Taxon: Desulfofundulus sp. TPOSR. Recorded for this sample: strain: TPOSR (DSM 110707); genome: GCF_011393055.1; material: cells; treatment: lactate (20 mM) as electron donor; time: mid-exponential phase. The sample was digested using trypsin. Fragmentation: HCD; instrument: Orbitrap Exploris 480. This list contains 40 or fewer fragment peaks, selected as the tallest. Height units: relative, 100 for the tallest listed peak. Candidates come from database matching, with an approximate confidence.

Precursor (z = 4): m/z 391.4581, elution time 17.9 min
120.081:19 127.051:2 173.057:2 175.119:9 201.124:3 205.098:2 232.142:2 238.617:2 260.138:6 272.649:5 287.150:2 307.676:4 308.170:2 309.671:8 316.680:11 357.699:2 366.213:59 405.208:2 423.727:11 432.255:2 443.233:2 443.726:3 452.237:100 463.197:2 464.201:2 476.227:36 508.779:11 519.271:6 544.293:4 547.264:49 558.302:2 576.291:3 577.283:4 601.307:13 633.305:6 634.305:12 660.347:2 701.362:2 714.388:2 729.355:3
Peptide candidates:
* FRGDALGDIGRTER (secure)
Elemental formula: C65H107N23O22 | Monoisotopic mass: 1561.7961 Da | Precursor mass error: +4.6 ppm | Protein: Transcriptional attenuator, LytR family (SAMN02745219_02173, A0A1M6I0U6) | Location: 171-184 | Neutral mass: 1561.803 Da
Fragment assignments:
y1: 175.119
y3: 405.208
y5++: 309.671
y6++: 366.213
y7++: 423.727
y8++: 452.237
y9++: 508.779
y10++: 544.293
b4: 476.227
b4++: 238.617
b5: 547.264
b6: 660.347
y4-NH3++: 272.649
y5-NH3: 601.307
y6-NH3: 714.388
y6-NH3++: 357.699
y8-H2O++: 443.233
y8-NH3++: 443.726
b2-NH3: 287.150
a5: 519.271
internal GD: 173.057
immonium F: 120.081